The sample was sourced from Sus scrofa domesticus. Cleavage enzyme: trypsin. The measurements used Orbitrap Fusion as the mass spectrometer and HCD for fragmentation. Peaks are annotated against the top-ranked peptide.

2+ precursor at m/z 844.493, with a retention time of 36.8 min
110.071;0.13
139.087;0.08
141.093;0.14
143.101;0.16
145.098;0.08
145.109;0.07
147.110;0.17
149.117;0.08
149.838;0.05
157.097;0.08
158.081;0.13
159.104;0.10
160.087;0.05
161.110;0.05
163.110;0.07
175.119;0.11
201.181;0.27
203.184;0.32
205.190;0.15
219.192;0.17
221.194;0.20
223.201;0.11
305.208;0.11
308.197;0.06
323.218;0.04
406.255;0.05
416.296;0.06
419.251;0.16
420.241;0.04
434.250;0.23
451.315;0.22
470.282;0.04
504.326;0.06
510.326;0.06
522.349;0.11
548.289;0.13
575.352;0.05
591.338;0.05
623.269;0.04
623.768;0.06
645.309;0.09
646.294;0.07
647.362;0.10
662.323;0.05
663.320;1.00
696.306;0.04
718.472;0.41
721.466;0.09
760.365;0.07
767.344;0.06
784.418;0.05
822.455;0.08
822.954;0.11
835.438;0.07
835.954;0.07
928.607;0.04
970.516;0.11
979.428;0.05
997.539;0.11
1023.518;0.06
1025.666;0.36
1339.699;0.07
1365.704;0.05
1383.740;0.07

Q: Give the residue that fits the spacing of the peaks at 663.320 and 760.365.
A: Taking the difference yields 97.045, in agreement with proline (P), residue mass 97.053.

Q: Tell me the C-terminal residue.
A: The residue is lysine (K).

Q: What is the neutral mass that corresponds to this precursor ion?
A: Evaluating 2 × (m/z − 1.00728) gives 1686.971 Da.

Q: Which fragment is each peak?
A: 451.315 -> y1 +K[+304.2054] | 522.349 -> y2 +A | 718.472 -> y4 +PV | 928.607 -> y6 +PI | 1025.666 -> y7 +P | 434.250 -> b1 +[+304.2054]-E | 548.289 -> b2 +N | 663.320 -> b3 +D | 760.365 -> b4 +P | 970.516 -> b6 +PI | 645.309 -> b3-H2O | 646.294 -> b3-NH3 | 406.255 -> a1 | 308.197 -> internal-PPI | 575.352 -> internal-PPIPVA | 305.208 -> tag ion

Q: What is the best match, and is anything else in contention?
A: [+304.2054]-ENDPPIPVAK[+304.2054] (99%)

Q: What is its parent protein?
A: Protein disulfide-isomerase (A0A8D0U721), residues 156 to 165 (not unique: other genes encoding it, 5).

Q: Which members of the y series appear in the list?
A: y1, y2, y4, y6 and y7.

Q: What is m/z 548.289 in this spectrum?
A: m/z 548.289 is due to b2, that is, the first 2 residues (EN), charge 1+.